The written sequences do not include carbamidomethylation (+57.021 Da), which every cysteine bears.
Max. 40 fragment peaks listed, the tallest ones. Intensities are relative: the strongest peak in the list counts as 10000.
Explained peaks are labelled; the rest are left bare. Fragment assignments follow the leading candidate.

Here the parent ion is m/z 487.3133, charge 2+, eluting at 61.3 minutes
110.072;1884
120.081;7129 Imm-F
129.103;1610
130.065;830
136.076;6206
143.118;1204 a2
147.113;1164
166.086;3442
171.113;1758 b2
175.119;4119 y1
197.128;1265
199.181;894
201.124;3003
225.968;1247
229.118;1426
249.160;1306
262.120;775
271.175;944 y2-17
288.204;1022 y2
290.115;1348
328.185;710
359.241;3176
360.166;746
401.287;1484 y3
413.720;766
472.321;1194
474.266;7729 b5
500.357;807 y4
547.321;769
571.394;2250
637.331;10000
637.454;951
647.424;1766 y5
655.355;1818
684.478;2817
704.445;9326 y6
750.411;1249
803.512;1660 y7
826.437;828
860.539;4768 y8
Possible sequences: {"LGVGFVLIR": "99%"}
Modifications: none
Calculated mass: 972.6120 Da
Matched intensity: 45%
Backbone bonds with an ion: 8 of 8
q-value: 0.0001
Observed mass: 972.612 Da
Order not fixed by the main ion series: none

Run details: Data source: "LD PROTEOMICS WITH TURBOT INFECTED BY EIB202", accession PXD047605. Taxonomy: Scophthalmus maximus. Conditions of this sample: material: liver lipid droplets; time: 48 hours post-injection; treatment: PBS injection (control). The digesting enzyme was trypsin. Instrument: Q Exactive HF; fragmentation: HCD.